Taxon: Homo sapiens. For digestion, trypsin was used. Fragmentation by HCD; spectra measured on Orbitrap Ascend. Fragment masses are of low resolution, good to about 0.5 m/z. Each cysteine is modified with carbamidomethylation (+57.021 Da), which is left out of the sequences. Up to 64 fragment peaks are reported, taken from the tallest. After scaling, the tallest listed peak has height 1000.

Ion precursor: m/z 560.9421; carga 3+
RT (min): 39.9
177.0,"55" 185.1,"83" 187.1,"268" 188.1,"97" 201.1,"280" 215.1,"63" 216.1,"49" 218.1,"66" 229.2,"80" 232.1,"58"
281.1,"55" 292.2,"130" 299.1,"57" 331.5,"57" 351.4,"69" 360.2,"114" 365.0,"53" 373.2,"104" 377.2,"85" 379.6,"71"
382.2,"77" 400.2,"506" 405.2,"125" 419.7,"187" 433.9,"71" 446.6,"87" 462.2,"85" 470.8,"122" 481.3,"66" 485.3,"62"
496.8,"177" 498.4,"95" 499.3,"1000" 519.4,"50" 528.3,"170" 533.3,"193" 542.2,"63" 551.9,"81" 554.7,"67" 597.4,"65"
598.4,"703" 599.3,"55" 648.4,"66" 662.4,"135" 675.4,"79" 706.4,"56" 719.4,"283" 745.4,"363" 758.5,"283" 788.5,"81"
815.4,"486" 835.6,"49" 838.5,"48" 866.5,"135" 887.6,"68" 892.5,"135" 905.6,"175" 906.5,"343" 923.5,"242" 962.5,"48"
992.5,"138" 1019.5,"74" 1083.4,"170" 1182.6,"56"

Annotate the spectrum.
* 185.1 = y1
* 299.1 = y2
* 400.2 = y3
* 499.3 = y4
* 598.4 = y5
* 758.5 = y6
* 379.6 = y6++
* 815.4 = y7
* 962.5 = y8
* 1019.5 = y9
* 292.2 = b3
* 405.2 = b4
* 533.3 = b5
* 662.4 = b6
* 719.4 = b7
* 360.2 = b7++
* 866.5 = b8
* 433.9 = b8++
* 923.5 = b9
* 462.2 = b9++
* 1083.4 = b10
* 542.2 = b10++
* 1182.6 = b11
* 281.1 = y2-H2O
* 382.2 = y3-H2O
* 481.3 = y4-H2O
* 377.2 = a4
* 599.3 = y5 13C

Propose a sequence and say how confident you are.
{"PGHLQEGFGCVVTNR[Label:13C(6)15N(4)]": "high, 99%"}

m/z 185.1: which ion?
m/z: 185.1 | Ion: y1 | Description: the last residue (R), charge 1+

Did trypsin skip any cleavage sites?
Missed cleavages: none.

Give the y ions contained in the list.
y1, y2, y3, y4, y5, y6, y7, y8 and y9.

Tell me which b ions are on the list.
b3, b4, b5, b6, b7, b8, b9, b10 and b11.